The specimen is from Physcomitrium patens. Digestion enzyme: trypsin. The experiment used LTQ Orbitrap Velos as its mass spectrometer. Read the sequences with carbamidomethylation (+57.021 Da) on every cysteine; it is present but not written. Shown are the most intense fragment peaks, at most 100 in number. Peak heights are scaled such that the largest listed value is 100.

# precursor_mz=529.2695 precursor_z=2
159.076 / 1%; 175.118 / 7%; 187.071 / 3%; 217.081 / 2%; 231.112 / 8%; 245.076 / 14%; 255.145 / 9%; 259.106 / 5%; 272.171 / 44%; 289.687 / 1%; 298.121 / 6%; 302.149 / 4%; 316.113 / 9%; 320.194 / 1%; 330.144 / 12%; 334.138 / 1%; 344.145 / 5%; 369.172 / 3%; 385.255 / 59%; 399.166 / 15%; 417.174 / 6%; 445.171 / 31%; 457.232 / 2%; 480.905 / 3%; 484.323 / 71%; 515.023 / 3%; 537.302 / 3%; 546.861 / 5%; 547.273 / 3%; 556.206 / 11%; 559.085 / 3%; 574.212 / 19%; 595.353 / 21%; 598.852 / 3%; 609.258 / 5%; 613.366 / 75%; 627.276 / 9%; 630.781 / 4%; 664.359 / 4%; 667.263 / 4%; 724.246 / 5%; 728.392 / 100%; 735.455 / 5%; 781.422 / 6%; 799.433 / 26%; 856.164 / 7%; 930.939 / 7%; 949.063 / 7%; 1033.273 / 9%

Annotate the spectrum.
| m/z | ion |
|---|---|
| 159.08 | int. AD-CO |
| 175.12 | y1 |
| 187.07 | int. AD |
| 217.08 | int. DE-CO |
| 231.11 | a2 |
| 245.08 | int. DE |
| 255.15 | y2-NH3 |
| 259.11 | b2 |
| 272.17 | y2 |
| 302.15 | a3 |
| 316.11 | int. ADE |
| 330.14 | b3 |
| 334.14 | int. FAD |
| 344.15 | int. DEV |
| 385.26 | y3 |
| 417.17 | a4 |
| 445.17 | b4 |
| 484.32 | y4 |
| 556.21 | b5-H2O |
| 574.21 | b5 |
| 595.35 | y5-H2O |
| 613.37 | y5 |
| 728.39 | y6 |
| 781.42 | y7-H2O |
| 799.43 | y7 |

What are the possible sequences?
[Gln->pyro-Glu]-QFADEVLPR
Match confidence: 99%

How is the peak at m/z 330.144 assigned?
At m/z 330.144 the ion is b3, which denotes the first 3 residues (QFA), charge 1+.

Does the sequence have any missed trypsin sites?
The peptide contains none.